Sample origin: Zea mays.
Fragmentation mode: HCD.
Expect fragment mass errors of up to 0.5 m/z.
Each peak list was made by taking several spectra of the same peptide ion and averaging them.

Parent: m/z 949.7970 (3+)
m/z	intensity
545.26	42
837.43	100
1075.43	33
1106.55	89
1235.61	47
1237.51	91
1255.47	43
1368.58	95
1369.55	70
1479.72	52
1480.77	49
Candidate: DDDVYHFISYLPFEGVLYELDGLK (0.90)
Theoretical neutral mass: 2846.3691 Da
Matched intensity: 95%
Peak assignments: y5 at 545.26 | y7 at 837.43 | y10 at 1106.55 | y11 at 1235.61 | y13 at 1479.72 | b10 at 1255.47 | b11 at 1368.58 | b10-H2O at 1237.51 | b11 13C at 1369.55 | y13 13C at 1480.77